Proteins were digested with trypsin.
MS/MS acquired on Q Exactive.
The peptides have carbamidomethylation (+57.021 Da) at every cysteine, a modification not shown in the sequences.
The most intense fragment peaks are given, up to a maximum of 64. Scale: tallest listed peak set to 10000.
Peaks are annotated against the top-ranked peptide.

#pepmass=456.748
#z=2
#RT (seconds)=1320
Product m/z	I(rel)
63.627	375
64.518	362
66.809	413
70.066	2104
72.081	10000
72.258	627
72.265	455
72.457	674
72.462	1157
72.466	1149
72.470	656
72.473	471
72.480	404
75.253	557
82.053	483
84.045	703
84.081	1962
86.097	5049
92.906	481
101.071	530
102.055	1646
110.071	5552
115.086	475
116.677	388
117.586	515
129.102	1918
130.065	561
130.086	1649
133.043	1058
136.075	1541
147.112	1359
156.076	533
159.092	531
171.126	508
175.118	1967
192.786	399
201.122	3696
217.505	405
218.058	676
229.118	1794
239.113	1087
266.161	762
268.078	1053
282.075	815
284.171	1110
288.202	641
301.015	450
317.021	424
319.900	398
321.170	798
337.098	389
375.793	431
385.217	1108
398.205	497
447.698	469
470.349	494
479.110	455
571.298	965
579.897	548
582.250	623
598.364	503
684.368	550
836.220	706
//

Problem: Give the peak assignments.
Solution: 147.112 [y1+ +K] | 284.171 [y2+ +H] | 385.217 [y3+ +T] | 571.298 [y4+ +W] | 229.118 [b2+ +VE] | 129.102 [y1-H2O+] | 130.086 [y1-NH3+] | 266.161 [y2-H2O+] | 398.205 [y6-H2O++] | 201.122 [a2+] | 239.113 [TH internal] | 72.081 [Imm-V] | 84.045 [Imm-E-H2O] | 84.081 [Imm-K-NH3] | 86.097 [Imm-L/I] | 102.055 [Imm-E] | 110.071 [Imm-H] | 159.092 [Imm-W]

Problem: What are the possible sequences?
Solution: VEIWTHK
Estimated probability: 99%

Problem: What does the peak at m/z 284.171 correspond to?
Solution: The signal at m/z 284.171 is annotated y2+: the last 2 residues (HK), charge 1+.